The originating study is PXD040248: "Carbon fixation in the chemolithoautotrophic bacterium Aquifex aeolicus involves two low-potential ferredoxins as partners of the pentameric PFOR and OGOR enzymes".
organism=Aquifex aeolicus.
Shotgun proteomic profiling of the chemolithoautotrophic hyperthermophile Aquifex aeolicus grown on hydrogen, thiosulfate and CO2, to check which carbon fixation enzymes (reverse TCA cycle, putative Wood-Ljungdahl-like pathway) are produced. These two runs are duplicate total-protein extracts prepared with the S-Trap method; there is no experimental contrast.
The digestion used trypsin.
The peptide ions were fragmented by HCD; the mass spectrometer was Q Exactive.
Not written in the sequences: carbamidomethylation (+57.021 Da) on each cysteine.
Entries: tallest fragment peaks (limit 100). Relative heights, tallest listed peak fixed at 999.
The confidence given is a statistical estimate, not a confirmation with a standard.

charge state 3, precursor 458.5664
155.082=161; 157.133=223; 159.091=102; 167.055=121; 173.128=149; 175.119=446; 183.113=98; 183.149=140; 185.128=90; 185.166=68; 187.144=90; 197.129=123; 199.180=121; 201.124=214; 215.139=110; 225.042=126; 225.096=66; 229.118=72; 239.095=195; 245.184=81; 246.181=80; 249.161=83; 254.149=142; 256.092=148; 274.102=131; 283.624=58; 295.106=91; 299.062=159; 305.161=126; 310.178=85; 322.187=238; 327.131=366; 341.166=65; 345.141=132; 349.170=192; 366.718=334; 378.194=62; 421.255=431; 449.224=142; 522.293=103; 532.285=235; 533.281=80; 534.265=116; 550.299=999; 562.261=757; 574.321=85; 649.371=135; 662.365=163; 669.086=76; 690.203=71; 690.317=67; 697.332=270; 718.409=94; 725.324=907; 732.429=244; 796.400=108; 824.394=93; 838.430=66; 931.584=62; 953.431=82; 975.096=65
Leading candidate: FREEYVEVFR - 0.99
Calculated mass: 1372.6776 Da | Precursor mass error: -0.1 ppm | Share of listed intensity explained: 49% | Protein: Phosphoglycolate phosphatase (gph, O67359) | Location: 60-69 | Order not shown by the fragments: F1-E4
Ions assigned: y1 at 175.12 | internal VE-CO at 201.12 | internal VE at 229.12 | y2-NH3 at 305.16 | y2 at 322.19 | y3 at 421.26 | y4-H2O at 532.29 | a4 at 534.27 | y4 at 550.30 | b4 at 562.26 | y5 at 649.37 | a5 at 697.33 | b5 at 725.32 | a6 at 796.40 | b6 at 824.39 | b7 at 953.43